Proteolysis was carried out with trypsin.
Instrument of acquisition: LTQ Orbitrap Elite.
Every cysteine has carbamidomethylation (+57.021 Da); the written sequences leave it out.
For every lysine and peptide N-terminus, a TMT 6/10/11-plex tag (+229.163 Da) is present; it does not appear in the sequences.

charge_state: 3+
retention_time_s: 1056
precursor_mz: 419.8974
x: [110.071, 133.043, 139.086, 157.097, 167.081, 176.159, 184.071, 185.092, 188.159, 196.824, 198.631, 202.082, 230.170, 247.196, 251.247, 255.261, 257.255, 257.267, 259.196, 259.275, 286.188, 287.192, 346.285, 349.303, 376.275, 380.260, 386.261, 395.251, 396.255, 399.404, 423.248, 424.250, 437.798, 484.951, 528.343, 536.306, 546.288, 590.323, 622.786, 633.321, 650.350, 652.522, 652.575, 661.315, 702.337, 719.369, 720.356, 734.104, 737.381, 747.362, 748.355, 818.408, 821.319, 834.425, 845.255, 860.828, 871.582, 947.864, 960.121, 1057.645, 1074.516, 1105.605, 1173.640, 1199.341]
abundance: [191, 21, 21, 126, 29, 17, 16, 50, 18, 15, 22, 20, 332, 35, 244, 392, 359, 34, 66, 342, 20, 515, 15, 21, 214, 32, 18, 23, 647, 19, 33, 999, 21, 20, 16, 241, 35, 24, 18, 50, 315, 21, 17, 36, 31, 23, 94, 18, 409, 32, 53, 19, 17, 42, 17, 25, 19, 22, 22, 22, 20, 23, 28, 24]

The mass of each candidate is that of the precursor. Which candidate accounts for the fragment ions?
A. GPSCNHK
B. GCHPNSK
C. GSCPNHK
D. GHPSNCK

D, namely GHPSNCK. Count the b and y ions that match: 2 for A, 2 for B, 2 for C and 6 for D.

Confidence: near certain
Peaks accounted for:
* 110.071 = imm H
* 133.043 = imm C(cam)
* 157.097 = internal PS-CO
* 167.081 = internal PS-H2O
* 184.071 = internal SN-H2O
* 185.092 = internal PS
* 202.082 = internal SN
* 230.170 = cleaved tag
* 259.196 = a1
* 287.192 = b1
* 376.275 = y1
* 396.255 = a2
* 424.250 = b2
* 536.306 = y2
* 590.323 = b4-H2O
* 633.321 = y3-NH3
* 650.350 = y3
* 719.369 = y4-H2O
* 720.356 = y4-NH3
* 737.381 = y4